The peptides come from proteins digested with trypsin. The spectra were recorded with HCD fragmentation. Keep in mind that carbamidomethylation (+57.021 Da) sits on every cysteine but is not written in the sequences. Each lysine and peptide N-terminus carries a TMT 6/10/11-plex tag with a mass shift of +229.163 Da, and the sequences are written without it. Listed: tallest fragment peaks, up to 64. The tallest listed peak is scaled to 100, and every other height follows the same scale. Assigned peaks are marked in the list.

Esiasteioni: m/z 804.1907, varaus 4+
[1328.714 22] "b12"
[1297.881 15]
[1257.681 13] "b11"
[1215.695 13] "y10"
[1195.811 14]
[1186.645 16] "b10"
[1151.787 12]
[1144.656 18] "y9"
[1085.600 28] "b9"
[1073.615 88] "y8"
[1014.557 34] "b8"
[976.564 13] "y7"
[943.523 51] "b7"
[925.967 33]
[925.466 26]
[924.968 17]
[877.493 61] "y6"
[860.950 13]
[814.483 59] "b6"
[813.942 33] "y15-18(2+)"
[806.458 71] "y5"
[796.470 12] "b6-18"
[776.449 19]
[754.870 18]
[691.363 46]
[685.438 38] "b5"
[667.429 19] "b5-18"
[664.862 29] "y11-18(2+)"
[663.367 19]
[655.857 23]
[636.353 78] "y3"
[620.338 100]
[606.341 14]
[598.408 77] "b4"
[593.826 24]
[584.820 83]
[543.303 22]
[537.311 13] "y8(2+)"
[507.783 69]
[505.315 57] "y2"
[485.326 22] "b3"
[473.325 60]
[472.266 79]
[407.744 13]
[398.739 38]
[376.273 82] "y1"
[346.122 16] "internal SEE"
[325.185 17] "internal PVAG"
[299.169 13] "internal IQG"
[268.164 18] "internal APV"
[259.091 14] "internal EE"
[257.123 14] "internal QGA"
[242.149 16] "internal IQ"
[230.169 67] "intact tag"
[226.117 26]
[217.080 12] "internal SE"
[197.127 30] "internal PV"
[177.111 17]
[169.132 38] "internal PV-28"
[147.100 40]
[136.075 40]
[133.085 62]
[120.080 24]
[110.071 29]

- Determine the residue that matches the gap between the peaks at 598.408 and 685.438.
  Gap: 87.030 | Match: serine (S) | Residue mass: 87.032

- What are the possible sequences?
  - GVVISEEAATAAIQGAVAMAAPVAGLMEK (confidence 99%)

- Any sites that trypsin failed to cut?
  Missed cleavages: none.